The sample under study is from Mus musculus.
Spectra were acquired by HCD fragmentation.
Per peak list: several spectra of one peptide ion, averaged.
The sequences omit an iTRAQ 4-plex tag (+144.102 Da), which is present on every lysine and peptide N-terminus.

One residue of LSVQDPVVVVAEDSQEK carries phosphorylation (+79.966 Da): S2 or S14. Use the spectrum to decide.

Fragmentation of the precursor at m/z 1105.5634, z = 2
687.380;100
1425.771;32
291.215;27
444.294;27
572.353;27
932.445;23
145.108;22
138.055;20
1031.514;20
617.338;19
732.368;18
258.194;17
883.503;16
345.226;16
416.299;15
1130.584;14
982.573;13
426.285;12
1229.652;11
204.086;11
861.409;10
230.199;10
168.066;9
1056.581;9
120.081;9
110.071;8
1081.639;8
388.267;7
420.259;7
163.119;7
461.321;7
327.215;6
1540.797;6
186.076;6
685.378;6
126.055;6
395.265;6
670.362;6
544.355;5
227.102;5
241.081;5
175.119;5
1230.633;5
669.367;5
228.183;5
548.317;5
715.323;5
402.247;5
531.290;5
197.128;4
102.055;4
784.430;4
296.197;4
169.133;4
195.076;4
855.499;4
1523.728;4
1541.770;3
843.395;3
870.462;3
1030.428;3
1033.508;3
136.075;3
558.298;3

The peptide is LSVQDPVVVVAEDS(ph)QEK; the site is S14. Localization to S14 is in line with b3 at 444.294, b4 at 572.353 and b5 at 687.380; localization to S2 is not.

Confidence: 0.99
Peaks accounted for:
m/z 291.22: y1
m/z 420.26: y2
m/z 548.32: y3
m/z 715.32: y4
m/z 1030.43: y7
m/z 258.19: b1
m/z 345.23: b2
m/z 444.29: b3
m/z 572.35: b4
m/z 687.38: b5
m/z 784.43: b6
m/z 883.50: b7
m/z 982.57: b8
m/z 1081.64: b9
m/z 402.25: y2-H2O
m/z 531.29: y3-NH3
m/z 617.34: y4-H3PO4
m/z 732.37: y5-H3PO4
m/z 861.41: y6-H3PO4
m/z 932.45: y7-H3PO4
m/z 1031.51: y8-H3PO4
m/z 1130.58: y9-H3PO4
m/z 1229.65: y10-H3PO4
m/z 1425.77: y12-H3PO4
m/z 1540.80: y13-H3PO4
m/z 327.22: b2-H2O
m/z 426.29: b3-H2O
m/z 669.37: b5-H2O
m/z 230.20: a1
m/z 416.30: a3
m/z 544.36: a4
m/z 855.50: a7
m/z 1056.58: precursor-H3PO4^2
m/z 169.13: int PV-CO
m/z 197.13: int PV
m/z 296.20: int PVV
m/z 395.27: int PVVV
m/z 102.06: E immonium
m/z 145.11: whole tag